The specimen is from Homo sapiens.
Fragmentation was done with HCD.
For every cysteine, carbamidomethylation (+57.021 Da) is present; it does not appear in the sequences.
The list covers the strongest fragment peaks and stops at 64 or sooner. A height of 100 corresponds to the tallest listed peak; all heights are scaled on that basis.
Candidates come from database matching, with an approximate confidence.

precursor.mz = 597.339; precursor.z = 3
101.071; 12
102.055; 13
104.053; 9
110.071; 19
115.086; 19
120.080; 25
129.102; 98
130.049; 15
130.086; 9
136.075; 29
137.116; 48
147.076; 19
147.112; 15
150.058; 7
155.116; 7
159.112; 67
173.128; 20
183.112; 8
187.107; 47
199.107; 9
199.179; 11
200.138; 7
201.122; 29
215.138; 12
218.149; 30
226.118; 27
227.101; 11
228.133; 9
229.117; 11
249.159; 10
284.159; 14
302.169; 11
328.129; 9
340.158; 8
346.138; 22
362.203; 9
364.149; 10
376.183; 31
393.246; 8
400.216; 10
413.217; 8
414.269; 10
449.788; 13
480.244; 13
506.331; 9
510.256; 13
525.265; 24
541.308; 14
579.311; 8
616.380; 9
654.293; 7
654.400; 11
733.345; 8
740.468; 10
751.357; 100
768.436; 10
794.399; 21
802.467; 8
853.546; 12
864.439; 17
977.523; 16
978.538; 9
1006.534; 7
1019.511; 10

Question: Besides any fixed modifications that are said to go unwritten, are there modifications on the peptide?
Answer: No modifications to list.

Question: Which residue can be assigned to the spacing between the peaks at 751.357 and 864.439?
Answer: Difference 113.082, in line with leucine or isoleucine (L/I) (residue mass 113.084).

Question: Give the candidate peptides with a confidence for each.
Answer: SVKVGDKVLLPEYGGTK (confidence 99%)

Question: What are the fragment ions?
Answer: 102.055 (imm(E)); 129.102 (y1-H2O); 130.086 (y1-NH3); 136.075 (imm(Y)); 147.112 (y1); 159.112 (a2); 187.107 (b2); 362.203 (y4); 376.183 (y7++); 400.216 (int. KVGD); 414.269 (b4); 525.265 (y5); 733.345 (y7-H2O); 751.357 (y7); 864.439 (y8); 977.523 (y9)

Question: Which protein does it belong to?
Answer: 10 kDa heat shock protein, mitochondrial (HSPE1, P61604), residues 64 to 80.

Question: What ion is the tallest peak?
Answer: At m/z 751.357: y7, corresponding to the last 7 residues (PEYGGTK), charge 1+.

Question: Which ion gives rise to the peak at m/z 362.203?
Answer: You are looking at y4 at m/z 362.203, which corresponds to the last 4 residues (GGTK), charge 1+.